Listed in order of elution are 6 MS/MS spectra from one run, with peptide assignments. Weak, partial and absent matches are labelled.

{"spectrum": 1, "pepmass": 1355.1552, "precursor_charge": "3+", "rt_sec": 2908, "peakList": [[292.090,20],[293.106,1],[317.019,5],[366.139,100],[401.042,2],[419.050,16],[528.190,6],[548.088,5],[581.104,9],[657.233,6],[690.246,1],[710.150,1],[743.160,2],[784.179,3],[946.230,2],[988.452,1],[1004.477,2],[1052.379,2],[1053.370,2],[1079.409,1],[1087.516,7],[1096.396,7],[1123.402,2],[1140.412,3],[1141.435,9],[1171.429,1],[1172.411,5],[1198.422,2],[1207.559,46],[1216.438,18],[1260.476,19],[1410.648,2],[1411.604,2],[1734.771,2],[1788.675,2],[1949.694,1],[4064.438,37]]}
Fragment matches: -
Best candidate: no reliable match

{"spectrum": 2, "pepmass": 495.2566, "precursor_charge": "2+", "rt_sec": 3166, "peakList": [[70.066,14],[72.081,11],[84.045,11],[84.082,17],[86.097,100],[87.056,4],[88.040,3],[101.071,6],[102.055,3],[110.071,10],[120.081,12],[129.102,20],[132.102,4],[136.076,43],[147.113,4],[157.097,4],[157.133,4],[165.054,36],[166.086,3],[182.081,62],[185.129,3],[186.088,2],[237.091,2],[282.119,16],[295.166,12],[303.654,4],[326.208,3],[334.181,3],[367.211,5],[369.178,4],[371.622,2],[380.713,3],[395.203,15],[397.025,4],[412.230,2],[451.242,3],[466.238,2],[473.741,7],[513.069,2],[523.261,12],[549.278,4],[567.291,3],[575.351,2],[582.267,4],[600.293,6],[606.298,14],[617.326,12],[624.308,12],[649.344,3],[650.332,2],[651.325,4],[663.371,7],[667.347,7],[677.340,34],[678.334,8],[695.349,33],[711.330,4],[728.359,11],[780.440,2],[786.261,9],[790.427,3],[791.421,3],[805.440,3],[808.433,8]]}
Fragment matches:
* 84.045 = imm. Q-NH3
* 86.097 = imm. L/I
* 101.071 = imm. Q
* 110.071 = imm. H
* 136.076 = imm. Y
* 157.133 = internal-AL-CO
* 182.081 = y1
* 185.129 = internal-AL
* 282.119 = b3
* 295.166 = y2
* 303.654 = b6-H2O++
* 367.211 = a4
* 395.203 = b4
* 523.261 = b5
* 606.298 = b6-H2O
* 624.308 = b6
* 667.347 = a7
* 677.340 = b7-H2O
* 695.349 = b7
* 780.440 = a8
* 790.427 = b8-H2O
* 808.433 = b8
Best candidate: SGHIQTALY
Assignment confidence: 95%
PTMs: none | Intensity explained: 62% | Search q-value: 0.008 | From protein: Monoacylglycerol lipase ABHD2 (ABHD2, P08910)

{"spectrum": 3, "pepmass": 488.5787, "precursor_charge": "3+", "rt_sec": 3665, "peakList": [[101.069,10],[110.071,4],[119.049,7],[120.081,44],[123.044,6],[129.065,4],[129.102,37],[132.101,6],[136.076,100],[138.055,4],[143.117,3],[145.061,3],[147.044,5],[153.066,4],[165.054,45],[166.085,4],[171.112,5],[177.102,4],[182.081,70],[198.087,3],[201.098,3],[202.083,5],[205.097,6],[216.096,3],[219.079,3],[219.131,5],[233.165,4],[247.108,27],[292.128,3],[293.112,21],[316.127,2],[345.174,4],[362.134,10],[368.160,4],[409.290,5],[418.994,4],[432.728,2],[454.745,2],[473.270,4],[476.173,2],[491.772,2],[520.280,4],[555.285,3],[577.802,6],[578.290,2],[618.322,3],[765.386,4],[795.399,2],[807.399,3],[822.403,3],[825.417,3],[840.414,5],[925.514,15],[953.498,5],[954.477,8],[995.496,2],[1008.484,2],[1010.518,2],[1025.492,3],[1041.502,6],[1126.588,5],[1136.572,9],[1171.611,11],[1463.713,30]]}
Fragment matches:
* 101.069 = imm. Q
* 120.081 = imm. F
* 136.076 = imm. Y
* 143.117 = internal-LG-CO
* 145.061 = internal-GS
* 171.112 = internal-LG
* 177.102 = internal-GF-CO
* 182.081 = y1
* 198.087 = internal-SQ-H2O
* 205.097 = internal-GF
* 216.096 = internal-SQ
* 292.128 = y2-H2O
* 293.112 = y2-NH3
* 345.174 = b3
* 368.160 = internal-YGF
* 473.270 = b4
* 577.802 = b11++
* 618.322 = b5-H2O
* 822.403 = b7-H2O
* 840.414 = b7
* 953.498 = b8
* 1010.518 = b9
* 1136.572 = b11-H2O
* 1463.713 = p
Best candidate: KTDKYGFLGGSQY
Assignment confidence: 98%
PTMs: none | Intensity explained: 56% | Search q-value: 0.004 | From protein: TBC1 domain family member 10B (TBC1D10B, Q4KMP7)

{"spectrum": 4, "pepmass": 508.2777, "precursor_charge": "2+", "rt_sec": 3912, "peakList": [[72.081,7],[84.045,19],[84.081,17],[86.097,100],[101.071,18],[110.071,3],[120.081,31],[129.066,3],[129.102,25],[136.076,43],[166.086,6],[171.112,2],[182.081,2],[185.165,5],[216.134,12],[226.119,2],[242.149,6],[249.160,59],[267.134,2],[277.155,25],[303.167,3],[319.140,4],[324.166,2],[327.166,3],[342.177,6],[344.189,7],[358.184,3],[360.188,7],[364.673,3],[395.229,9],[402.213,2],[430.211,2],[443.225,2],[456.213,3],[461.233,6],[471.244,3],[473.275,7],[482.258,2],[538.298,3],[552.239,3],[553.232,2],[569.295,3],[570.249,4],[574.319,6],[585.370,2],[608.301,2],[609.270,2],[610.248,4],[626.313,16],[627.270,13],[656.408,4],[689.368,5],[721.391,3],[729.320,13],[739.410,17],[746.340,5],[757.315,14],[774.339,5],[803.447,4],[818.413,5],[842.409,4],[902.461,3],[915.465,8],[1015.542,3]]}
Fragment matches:
* 84.081 = imm. K-NH3
* 86.097 = imm. L/I
* 120.081 = imm. F
* 136.076 = imm. Y
* 166.086 = y1
* 171.112 = internal-IG
* 216.134 = internal-SK
* 249.160 = a2
* 267.134 = y2
* 277.155 = b2
* 303.167 = internal-SSK
* 360.188 = internal-GSSK
* 395.229 = y3
* 443.225 = y8-NH3++
* 482.258 = y4
* 569.295 = y5
* 608.301 = y6-H2O
* 626.313 = y6
* 721.391 = y7-H2O
* 902.461 = y8
* 1015.542 = p
Best candidate: LYIGSSKTF
Assignment confidence: 99%
PTMs: none | Intensity explained: 57% | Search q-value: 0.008 | From protein: SLAIN motif-containing protein 1 (SLAIN1, Q8ND83)

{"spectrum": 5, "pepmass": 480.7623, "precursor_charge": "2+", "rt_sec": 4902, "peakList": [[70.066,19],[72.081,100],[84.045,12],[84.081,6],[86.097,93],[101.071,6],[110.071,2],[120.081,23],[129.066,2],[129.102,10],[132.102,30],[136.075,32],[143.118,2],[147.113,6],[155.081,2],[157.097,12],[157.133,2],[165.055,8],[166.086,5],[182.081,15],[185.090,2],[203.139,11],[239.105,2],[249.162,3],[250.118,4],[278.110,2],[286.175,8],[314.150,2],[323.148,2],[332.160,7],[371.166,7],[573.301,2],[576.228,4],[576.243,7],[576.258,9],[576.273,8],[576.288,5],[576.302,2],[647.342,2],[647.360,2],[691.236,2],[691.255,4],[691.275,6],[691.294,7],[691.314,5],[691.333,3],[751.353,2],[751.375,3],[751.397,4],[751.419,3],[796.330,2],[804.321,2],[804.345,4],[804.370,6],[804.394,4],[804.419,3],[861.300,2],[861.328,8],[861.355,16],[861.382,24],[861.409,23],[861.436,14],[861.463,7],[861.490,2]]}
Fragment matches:
* 70.066 = imm. P
* 84.045 = imm. Q-NH3
* 86.097 = imm. L/I
* 101.071 = imm. Q
* 120.081 = imm. F
* 132.102 = y1
* 157.097 = a2
* 185.090 = b2
* 203.139 = y2
* 314.150 = b3-H2O
* 332.160 = b3
* 573.301 = b5
Best candidate: SPFLQGQAL
Assignment confidence: 60%
Competing matches: something unlisted, 40%

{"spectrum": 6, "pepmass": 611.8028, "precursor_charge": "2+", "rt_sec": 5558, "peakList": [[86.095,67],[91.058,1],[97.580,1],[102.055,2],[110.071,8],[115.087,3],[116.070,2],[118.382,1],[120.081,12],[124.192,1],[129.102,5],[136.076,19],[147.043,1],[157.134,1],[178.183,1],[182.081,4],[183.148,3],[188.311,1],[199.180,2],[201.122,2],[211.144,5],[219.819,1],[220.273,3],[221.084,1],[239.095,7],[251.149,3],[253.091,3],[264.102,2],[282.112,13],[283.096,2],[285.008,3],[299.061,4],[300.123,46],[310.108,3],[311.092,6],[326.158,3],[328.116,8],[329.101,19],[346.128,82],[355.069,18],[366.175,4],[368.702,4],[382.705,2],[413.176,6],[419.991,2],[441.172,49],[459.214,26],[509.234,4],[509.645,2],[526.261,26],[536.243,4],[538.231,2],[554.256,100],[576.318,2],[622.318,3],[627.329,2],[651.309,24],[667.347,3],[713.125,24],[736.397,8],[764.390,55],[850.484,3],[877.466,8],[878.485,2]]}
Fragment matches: -
Best candidate: not identified

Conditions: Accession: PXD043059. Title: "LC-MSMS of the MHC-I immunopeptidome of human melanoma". Sample organism: Homo sapiens. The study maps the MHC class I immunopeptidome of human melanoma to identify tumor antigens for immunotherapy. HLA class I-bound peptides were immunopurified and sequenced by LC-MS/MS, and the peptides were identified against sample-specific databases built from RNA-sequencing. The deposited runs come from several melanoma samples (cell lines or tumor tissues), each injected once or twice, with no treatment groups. Sample details: extract: MHC class I immunoprecipitated peptides. Take into account that no protease digestion was applied to these peptides. The instrument used was orbitrap.